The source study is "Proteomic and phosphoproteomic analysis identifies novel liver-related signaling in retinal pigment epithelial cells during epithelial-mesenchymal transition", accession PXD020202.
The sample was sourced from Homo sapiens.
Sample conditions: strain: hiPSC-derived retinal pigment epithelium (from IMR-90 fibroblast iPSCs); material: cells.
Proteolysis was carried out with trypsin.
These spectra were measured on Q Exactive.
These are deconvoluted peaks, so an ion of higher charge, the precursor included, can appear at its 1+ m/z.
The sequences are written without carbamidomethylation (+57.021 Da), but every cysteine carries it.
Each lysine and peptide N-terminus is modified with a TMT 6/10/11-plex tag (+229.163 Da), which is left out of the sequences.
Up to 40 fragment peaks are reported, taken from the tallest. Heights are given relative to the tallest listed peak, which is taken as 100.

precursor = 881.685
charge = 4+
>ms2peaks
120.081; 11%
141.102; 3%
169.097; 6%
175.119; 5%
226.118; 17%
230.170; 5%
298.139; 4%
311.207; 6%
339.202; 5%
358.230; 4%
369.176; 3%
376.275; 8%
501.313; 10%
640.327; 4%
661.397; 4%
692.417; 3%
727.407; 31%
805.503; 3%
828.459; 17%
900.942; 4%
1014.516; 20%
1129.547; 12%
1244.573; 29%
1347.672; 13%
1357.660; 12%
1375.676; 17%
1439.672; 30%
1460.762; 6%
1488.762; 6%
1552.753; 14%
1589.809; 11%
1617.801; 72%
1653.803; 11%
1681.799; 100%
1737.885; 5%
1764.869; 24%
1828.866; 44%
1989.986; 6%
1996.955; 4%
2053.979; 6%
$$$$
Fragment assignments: immonium F = 120.081 | internal PA-CO = 141.102 | internal PA = 169.097 | y1 = 175.119 | internal PAG = 226.118 | tag ion = 230.170 | internal PEA = 298.139 | internal PAGL = 339.202 | b1 = 358.230 | internal PEAA = 369.176 | y5 = 501.313 | b9²⁺ = 640.327 | b3 = 661.397 | y7 = 727.407 | y8 = 828.459 | y10 = 1014.516 | y11 = 1129.547 | y12 = 1244.573 | y13 = 1357.660 | b10-CH4SO = 1375.676 | b10 = 1439.672 | b11-CH4SO = 1488.762 | b11 = 1552.753 | b12-CH4SO = 1617.801 | a12 = 1653.803 | b12 = 1681.799 | b13-CH4SO = 1764.869 | b13 = 1828.866 | b16-CH4SO = 1989.986 | b15 = 1996.955 | b16 = 2053.979
What it could be:
* QFRPPM(+15.99)GGYCIEFPAGLIDDGETPEAAALR 99%
PTMs: oxidation on M6
Elemental formula: C153[13C]4H240N39[15N]O48S2
Calculated mass: 3522.7115 Da
Share of listed intensity explained: 90%
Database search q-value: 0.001
Protein: ADP-sugar pyrophosphatase (NUDT5, Q9UKK9)
Protein positions: 82-111
Precursor neutral mass: 3522.711 Da